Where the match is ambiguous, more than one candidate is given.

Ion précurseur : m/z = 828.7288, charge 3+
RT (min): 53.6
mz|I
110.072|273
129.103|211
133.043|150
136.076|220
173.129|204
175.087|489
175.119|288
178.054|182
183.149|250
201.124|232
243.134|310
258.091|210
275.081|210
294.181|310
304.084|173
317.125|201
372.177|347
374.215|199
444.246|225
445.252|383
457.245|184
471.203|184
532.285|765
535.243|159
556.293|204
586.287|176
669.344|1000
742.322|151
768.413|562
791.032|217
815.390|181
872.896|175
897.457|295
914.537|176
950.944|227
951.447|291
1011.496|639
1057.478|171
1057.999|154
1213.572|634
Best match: LPC(+57.02)GGVGVDSDTIW(+15.99)NEVHSAGAAR
Match confidence: 0.90
Elemental formula: C104H162N32O37S | Calculated monoisotopic mass: 2483.1499 Da | Error: +5.9 ppm | Share of listed intensity explained: 63% | Protein match: Histone deacetylase 4 (HDAC4, P56524) | Species: Homo sapiens | Observed mass: 2483.165 Da
Fragment assignments:
mz,ion
669.344,y7
532.285,y6
1011.496,y10
1213.572,y11
768.413,y8
445.252,y5
897.457,y9
951.447,y18²⁺ isotope
175.119,y1
110.072,Imm-H
183.149,a2
950.944,y18²⁺
791.032,y23³⁺
258.091,internal-PC(+57.02)
275.081,internal-C(+57.02)GG
317.125,internal-W(+15.99)N
374.215,y4
471.203,internal-PC(+57.02)GGV
815.390,y15²⁺
872.896,y16²⁺
133.043,Imm-C(cam)

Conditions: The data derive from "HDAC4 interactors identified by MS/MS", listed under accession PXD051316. Source species: Homo sapiens. Sample details: strain: SK-LMS-1; material: cell lysate; genotype: HDAC4-GFP expression; treatment: HDAC4-GFP pull-down (GFP-Trap beads); extract: immunoprecipitate, in-gel trypsin digest; method: nano LC-MS/MS, Top20 data-dependent acquisition. Proteins were cut into peptides with trypsin. Acquired with HCD fragmentation.